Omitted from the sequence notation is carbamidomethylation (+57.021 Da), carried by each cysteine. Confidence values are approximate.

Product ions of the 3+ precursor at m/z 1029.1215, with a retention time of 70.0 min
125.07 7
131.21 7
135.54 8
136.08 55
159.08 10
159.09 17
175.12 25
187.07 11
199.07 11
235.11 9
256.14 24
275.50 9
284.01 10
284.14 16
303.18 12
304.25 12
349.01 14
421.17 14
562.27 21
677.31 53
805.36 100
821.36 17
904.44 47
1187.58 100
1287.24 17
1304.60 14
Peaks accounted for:
- 175.12: y1
- 303.18: y2
- 562.27: y4
- 677.31: y5
- 805.36: y6
- 904.44: y7
- 1187.58: y9
- 187.07: b2
- 159.08: a2
- 235.11: internal YA
- 256.14: internal PW-CO
- 284.14: internal PW
- 421.17: internal YAAD
- 136.08: imm. Y
- 159.09: imm. W
Possible peptides: {"DAANCWTSLLESEYAADPWVQDQMQR at M+1": 0.90}
Elemental formula: C132H194N36O46S2
Intensity explained: 80%
From protein: NudC domain-containing protein 2 (NUDCD2, Q8WVJ2)
Location: 95-120
Protein's organism: Homo sapiens
Order taken from the database: D1-A2, A3-D17, P18-W19, Q23-M24

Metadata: Species sampled: Homo sapiens. Proteins were digested with trypsin. Fragment ions were generated by HCD.